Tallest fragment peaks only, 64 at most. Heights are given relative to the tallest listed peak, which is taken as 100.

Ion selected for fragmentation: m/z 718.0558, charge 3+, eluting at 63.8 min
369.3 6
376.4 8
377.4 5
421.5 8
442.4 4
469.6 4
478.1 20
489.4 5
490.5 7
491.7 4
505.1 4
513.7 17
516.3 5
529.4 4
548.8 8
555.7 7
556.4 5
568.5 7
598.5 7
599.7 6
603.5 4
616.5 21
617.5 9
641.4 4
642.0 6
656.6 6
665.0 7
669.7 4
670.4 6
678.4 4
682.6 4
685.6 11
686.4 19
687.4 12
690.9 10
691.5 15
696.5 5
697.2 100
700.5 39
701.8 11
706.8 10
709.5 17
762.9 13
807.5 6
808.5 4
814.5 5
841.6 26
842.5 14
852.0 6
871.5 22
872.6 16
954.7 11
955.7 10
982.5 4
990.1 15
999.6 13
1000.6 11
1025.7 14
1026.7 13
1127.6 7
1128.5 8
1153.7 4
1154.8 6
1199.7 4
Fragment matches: 369.3 -> y3 +GHR, 516.3 -> y4 +M[Oxidation], 686.4 -> y6 +GL, 814.5 -> y7 +Q, 871.5 -> y8 +G, 999.6 -> y9 +Q, 1127.6 -> y10 +Q, 656.6 -> y12++ +LA, 442.4 -> b2 +[TMT6plex]-VL, 529.4 -> b3 +S, 616.5 -> b4 +S, 841.6 -> b6 +PQ, 954.7 -> b7 +L, 478.1 -> b7++, 1025.7 -> b8 +A, 1153.7 -> b9 +Q, 762.9 -> b13++, 982.5 -> y9-NH3, 598.5 -> b4-H2O, 685.6 -> a5, 617.5 -> b4 M+1, 842.5 -> b6 M+1
Peptide call: [TMT6plex]-VLSSPQLAQQGQGLM[Oxidation]GHR
Confidence: confident
Not ruled out: none found
Modifications: a TMT 6/10/11-plex tag on the N-terminus and oxidation on M15; Formula: C88[13C]4H155N28[15N]O28S; Theoretical neutral mass: 2151.1422 Da; Precursor mass error: +1.6 ppm; Cleavages seen: 13 of 17; Protein: Histone-lysine N-methyltransferase 2D (KMT2D, O14686); Residues: 3834-3851; Organism: Homo sapiens

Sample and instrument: This sample is of Homo sapiens origin. Recorded for this sample: run type: fraction series; strain: Jurkat; material: cells; health: T-cell acute lymphoblastic leukemia cell line; time: 4 hours; tmt channels: vehicle (DMSO) x3, ALV1 1 µM, ALV2 1 µM; fraction: 13. For digestion, trypsin was used. The instrument in this experiment was Orbitrap Fusion Lumos; ions were fragmented by CID. Fragment m/z values are accurate only to about 0.5.